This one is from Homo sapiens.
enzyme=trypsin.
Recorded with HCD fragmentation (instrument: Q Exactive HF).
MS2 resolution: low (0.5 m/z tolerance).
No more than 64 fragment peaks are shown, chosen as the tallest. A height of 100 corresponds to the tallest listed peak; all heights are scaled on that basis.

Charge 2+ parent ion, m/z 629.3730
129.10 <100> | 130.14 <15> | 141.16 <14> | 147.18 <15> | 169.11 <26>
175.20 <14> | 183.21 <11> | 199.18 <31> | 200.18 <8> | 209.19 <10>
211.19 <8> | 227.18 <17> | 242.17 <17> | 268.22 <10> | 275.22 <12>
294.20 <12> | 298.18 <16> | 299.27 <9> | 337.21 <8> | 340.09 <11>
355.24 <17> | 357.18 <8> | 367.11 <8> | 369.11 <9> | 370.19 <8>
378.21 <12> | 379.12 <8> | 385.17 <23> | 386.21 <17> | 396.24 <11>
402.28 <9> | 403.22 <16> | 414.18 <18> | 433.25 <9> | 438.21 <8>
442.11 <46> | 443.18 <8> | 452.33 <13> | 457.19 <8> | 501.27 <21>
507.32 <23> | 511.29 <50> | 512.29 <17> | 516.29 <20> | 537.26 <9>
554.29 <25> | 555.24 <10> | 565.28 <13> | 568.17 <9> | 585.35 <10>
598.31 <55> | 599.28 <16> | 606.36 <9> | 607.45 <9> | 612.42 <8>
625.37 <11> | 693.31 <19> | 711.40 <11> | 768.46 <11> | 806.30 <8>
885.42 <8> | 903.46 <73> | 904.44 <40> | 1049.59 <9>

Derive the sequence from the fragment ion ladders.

Precursor neutral mass is 1256.731 Da (m/z 629.3730, charge state 2+).

Start at 19.018 (water plus a proton) and follow the y series from the C-terminus:
y1 147.18: +128.16 = K/Q
y(n) 378.21: +231.03 = a gap, perhaps A + C(+57.02)
y(n) 507.32: +129.11 = E
y(n) 606.36: +99.04 = V
y(n) 693.31: +86.95 = S
y(n) 806.30: +112.99 = L/I
y(n) 903.46: +97.16 = P
Mass difference, last y ion to MH+: 354.28 = an unread stretch

b fragments, read from the N-terminus, starting with one proton (1.007):
b2 227.18: +226.17 = a gap, perhaps E + P, or L/I + L/I
b3 355.24: +128.06 = K/Q
b4 452.33: +97.09 = P
b5 565.28: +112.95 = L/I

From these steps alone: (226.17 Da)(K/Q)PLSVE(231.03 Da)(K/Q). L stands for leucine or isoleucine, which have the same mass.

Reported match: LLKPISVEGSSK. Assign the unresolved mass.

226.17 Da is LL, whose residues add up to 226.168.
231.03 Da is GSS, whose residues add up to 231.086.
Whole peptide: calculated 1256.734 Da, measured 1256.731.

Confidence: 0.99
Ion assignments: 129.10: y1-H2O | 903.46: y9 | 904.44: y9 isotope | 199.18: a2 | 507.32: y5 | 516.29: y10 2+ | 693.31: y7 | 355.24: b3 | 227.18: b2 | 147.18: y1 | 565.28: b5 | 452.33: b4 | 378.21: y4 | 209.19: b2-H2O | 606.36: y6 | 885.42: y9-H2O | 806.30: y8 | 337.21: b3-H2O